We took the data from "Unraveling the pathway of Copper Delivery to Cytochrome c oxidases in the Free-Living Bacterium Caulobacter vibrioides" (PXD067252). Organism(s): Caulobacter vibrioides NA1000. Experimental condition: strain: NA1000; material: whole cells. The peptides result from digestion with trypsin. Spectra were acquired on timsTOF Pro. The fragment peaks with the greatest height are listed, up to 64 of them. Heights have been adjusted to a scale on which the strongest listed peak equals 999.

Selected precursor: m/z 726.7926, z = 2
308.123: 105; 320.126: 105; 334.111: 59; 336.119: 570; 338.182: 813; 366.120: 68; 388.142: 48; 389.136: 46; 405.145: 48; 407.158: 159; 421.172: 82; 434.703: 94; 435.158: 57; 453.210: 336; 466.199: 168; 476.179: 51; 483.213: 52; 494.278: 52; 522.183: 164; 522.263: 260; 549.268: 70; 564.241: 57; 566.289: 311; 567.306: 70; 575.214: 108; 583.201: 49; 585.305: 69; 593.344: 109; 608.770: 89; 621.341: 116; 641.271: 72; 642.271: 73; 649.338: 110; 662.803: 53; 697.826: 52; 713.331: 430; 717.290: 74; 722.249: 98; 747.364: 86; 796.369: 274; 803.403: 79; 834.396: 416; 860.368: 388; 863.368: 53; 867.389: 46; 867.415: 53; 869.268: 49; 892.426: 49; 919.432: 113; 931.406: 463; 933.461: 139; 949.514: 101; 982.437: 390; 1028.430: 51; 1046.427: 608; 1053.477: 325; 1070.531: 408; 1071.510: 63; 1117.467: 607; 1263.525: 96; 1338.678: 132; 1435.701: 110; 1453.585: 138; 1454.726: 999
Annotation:
y2 +YR	338.182
y3 +D	453.210
y4 +L	566.289
y5 +M[Oxidation]	713.331
y6 +M[Oxidation]	860.368
y7 +A	931.406
y7 2+	466.199
y8 +D	1046.427
y9 +A	1117.467
b3 +DGY	336.119
b4 +A	407.158
b5 +D	522.183
y4-NH3	549.268
y6-CH4SO	796.369
y8-H2O	1028.430
b6-H2O	575.214
b7-H2O	722.249
b8-H2O	869.268
a3	308.123
int(ADAM[Oxidation])	405.145
int(YADA)	421.172
Plausible peptides:
  DGYADAM[Oxidation]M[Oxidation]LDYR (99%)
PTMs: oxidation on M7 and oxidation on M8; Calculated mass: 1451.5697 Da; Share of listed intensity explained: 51%; Bonds covered: 8 of 11; Neutral mass: 1451.571 Da